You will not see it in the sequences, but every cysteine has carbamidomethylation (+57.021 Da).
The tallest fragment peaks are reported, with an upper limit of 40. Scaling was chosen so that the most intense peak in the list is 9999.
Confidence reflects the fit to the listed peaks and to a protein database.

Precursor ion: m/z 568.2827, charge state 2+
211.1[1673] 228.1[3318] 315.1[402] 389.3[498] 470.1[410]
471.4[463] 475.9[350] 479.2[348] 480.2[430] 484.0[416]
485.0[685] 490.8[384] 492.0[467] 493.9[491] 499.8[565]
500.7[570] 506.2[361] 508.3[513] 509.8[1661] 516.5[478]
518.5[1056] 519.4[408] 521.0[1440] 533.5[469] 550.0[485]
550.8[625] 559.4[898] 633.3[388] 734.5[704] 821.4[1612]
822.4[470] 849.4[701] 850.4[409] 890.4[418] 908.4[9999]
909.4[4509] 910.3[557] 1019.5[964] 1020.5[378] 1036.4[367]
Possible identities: {"VQSSTDEITR": "high, 99%"}
Elemental formula: C45H78N14O20 | Theoretical neutral mass: 1134.5517 Da | Precursor mass error: -0.7 ppm | Intensity explained: 72% | Cleavages seen: 7 of 9 | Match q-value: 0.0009 | Residues the ladder does not order: I8-R10
Annotated peaks:
211.1	b2-NH3
228.1	b2
315.1	b3
389.3	y3
509.8	y9-H2O 2+
518.5	y4
519.4	y4 iso1
559.4	p-H2O 2+
633.3	y5
734.5	y6
821.4	y7
822.4	y7 iso1
890.4	y8-H2O
908.4	y8
909.4	y8 iso1
1019.5	y9-NH3
1020.5	y9-NH3 iso1
1036.4	y9

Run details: Cleavage enzyme: trypsin. The measurements used Orbitrap Fusion as the mass spectrometer and HCD for fragmentation. Fragment tolerance: 0.5 m/z.